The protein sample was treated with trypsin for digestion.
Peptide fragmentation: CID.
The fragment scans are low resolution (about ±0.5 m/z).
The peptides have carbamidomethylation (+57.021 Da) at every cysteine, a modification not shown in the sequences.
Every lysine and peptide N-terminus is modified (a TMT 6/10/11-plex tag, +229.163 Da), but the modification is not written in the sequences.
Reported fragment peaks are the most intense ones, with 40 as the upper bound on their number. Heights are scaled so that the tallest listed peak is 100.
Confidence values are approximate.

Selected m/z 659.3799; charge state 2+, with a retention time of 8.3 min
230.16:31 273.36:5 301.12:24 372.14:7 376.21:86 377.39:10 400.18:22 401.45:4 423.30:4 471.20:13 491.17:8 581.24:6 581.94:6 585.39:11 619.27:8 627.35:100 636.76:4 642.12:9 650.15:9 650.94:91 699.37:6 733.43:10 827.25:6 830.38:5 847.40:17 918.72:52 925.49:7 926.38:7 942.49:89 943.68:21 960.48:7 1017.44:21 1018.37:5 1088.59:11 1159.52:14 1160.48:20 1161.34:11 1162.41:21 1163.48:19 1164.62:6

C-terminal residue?
The residue is lysine (K).

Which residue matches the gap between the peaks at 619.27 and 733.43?
For a gap of 114.16, the match is asparagine (N), with residue mass 114.04.

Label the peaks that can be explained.
942.49,b7+
376.21,y1+
301.12,b1+
400.18,b2+
943.68,b7+ M+1
1017.44,y7+
847.40,y5+
471.20,b3+
585.39,b4+
733.43,y4+
377.39,y1+ M+1
650.15,p-H2O++
619.27,y3+
491.17,y2+
925.49,b7-NH3+
372.14,a2+
827.25,b6+
699.37,b5+
1018.37,y7+ M+1
830.38,y5-NH3+

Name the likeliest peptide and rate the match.
AVANNQDK
Match confidence: 99%

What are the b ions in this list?
b1, b2, b3, b4, b5, b6 and b7.

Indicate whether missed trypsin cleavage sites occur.
No site was missed.